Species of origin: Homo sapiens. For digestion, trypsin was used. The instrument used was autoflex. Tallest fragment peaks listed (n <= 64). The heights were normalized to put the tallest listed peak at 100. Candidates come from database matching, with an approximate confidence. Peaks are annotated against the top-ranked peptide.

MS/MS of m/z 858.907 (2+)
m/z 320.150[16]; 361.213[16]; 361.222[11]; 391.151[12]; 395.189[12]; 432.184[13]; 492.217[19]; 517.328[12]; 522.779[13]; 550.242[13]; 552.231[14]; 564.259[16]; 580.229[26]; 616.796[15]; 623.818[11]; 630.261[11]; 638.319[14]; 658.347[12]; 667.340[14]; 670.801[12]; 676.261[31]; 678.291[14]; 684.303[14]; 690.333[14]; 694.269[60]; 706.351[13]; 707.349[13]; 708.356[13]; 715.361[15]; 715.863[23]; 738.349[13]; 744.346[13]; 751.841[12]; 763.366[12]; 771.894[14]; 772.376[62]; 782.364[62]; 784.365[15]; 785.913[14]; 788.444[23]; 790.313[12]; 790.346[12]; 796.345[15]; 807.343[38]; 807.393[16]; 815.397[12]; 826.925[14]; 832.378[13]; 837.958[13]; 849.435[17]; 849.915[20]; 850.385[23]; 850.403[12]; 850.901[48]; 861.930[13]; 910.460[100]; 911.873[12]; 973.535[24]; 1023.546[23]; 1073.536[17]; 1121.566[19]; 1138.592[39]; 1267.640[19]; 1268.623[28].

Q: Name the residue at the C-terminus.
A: Arginine [R].

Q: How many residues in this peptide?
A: 14 residues in total.

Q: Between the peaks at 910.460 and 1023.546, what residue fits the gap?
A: The observed gap, 113.086, agrees with the residue mass of leucine or isoleucine (L/I), 113.084.

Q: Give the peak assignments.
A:
* 910.46 = y7
* 782.36 = y6
* 694.27 = b6
* 807.34 = b7
* 676.26 = b6-H2O
* 580.23 = b5
* 850.39 = precursor-NH3(2+)
* 1023.55 = y8
* 849.92 = precursor-H2O(2+)
* 552.23 = a5
* 707.35 = y11(2+)
* 790.31 = b7-NH3
* 763.37 = y12-NH3(2+)
* 815.40 = y13(2+)
* 361.22 = y3

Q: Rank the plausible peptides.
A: SSEFENIKEEYSVR 99%

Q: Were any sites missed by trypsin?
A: Uncut after K8; total 1.

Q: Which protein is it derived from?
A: Protein disulfide-isomerase A5 (PDIA5, Q14554), residues 212 to 225.

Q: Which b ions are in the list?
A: b5, b6 and b7.

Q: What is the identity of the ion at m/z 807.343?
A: m/z 807.343 is due to b7, that is, the first 7 residues (SSEFENI), charge 1+.